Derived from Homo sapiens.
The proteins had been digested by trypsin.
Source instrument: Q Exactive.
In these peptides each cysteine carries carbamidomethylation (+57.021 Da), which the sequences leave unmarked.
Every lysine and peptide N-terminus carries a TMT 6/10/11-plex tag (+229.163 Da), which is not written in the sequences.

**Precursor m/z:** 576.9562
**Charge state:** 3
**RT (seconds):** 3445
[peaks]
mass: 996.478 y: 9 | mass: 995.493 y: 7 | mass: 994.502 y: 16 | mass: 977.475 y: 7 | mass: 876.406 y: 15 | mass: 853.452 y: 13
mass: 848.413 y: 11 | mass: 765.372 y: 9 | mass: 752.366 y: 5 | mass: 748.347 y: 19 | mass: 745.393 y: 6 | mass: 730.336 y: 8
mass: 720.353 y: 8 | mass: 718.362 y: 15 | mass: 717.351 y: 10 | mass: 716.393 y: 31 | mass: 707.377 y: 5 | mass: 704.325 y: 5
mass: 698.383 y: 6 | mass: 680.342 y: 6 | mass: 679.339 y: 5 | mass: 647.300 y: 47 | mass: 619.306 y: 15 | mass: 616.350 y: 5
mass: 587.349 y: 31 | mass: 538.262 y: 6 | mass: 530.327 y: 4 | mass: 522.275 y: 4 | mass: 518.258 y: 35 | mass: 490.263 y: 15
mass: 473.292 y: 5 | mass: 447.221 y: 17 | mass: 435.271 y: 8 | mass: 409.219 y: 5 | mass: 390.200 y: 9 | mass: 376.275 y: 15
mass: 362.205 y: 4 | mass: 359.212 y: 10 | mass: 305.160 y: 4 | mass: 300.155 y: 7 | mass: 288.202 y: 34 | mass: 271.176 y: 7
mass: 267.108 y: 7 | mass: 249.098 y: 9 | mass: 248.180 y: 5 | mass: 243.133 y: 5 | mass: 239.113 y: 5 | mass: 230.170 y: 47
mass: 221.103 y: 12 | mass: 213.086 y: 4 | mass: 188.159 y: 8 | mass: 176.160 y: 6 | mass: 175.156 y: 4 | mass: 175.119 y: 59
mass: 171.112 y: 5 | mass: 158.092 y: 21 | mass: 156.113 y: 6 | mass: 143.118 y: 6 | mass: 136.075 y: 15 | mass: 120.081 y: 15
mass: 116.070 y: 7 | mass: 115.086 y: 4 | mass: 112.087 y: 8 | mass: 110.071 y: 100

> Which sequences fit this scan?
CGAETQHEGLELR (firm, 99%)

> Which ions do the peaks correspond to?
immonium H 110.071, immonium R-NH3 112.087, internal-GL-CO 143.118, y1-NH3 158.092, internal-GL 171.112, y1 175.119, whole tag 230.170, internal-HE-CO 239.113, internal-LE 243.133, internal-HE-H2O 249.098, internal-HE 267.108, y2-NH3 271.176, y2 288.202, internal-EGL 300.155, a1 362.205, b1 390.200, b2 447.221, a3 490.263, b3 518.258, y4 530.327, y5 587.349, a4 619.306, b4 647.300, y6-H2O 698.383, y6 716.393, a5 720.353, b5-H2O 730.336, b5 748.347, a6 848.413, y7 853.452, b6 876.406